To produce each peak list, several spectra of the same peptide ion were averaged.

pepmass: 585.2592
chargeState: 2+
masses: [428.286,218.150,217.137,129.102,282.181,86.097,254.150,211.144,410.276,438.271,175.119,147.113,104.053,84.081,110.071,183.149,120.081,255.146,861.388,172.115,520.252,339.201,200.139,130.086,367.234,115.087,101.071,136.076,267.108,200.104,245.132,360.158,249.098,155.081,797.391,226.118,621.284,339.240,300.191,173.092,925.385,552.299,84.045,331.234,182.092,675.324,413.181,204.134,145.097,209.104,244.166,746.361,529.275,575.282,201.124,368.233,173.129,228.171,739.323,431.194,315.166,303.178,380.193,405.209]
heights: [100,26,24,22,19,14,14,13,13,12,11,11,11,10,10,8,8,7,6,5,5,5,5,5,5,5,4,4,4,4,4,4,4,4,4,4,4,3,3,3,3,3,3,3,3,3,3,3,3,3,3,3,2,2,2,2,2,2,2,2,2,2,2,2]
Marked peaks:
y1 +R 175.119
y6 739.323
y8 +DA 925.385
b2 +ML 245.132
b3 +D 360.158
b4 +A 431.194
y6-CH4SO 675.324
y7-CH4SO 746.361
y8-CH4SO 861.388
b4-H2O 413.181
a2 217.137
imm L/I 86.097
imm M 104.053
Candidates, best first:
1) MLDAGM[Oxidation]NVM[Oxidation]R	very likely
PTMs: oxidation on M6 and oxidation on M9
Chemical formula: C45H80N14O16S3
Monoisotopic mass: 1168.5039 Da
Explained intensity: 18%
Backbone bonds with an ion: 4 of 9
Stretches of unproven order: M1-L2, G5-M9

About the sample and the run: The sample originates from Escherichia coli. Fragmentation: HCD.